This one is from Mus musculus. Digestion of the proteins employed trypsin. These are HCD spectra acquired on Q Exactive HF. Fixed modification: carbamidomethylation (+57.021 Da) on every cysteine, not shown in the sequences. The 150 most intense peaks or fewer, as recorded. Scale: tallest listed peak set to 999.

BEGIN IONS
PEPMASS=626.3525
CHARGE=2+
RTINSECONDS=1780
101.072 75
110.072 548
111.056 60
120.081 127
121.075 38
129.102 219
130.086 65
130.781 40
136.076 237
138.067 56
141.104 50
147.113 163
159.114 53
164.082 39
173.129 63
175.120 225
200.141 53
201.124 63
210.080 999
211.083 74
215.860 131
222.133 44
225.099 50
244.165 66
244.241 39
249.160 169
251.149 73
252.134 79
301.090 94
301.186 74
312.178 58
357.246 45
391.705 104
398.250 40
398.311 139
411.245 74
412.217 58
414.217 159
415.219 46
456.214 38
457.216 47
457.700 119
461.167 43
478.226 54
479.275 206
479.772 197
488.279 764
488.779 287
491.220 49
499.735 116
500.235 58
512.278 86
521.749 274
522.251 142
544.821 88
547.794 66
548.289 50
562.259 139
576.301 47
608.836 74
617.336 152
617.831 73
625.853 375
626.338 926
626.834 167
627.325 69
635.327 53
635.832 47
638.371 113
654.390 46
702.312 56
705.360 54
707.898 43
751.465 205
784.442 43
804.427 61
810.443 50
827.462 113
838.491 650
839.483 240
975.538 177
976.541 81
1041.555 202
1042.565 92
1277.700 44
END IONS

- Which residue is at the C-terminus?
  Arginine (R)

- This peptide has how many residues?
  10 residues.

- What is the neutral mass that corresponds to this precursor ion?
  1250.690 Da, found by subtracting 1.00728 from the m/z and multiplying the difference by 2.

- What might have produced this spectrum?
  YLHSLNIVHR (99%)

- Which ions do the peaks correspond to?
  y1 (175.120); y2 (312.178); y3 (411.245); y5 (638.371); y6 (751.465); y7 (838.491); y8 (975.538); y8^2+ (488.279); y9^2+ (544.821); b3 (414.217); y8-18^2+ (479.275); a2 (249.160); prec-18^2+ (617.336); prec-17^2+ (617.831); int SL-28 (173.129); int SL (201.124); int HS (225.099); int LH (251.149); imm H (110.072); imm Y (136.076); b3 13C (415.219); y8-18^2+ 13C (479.772); y8^2+ 13C (488.779); y8 13C (976.541)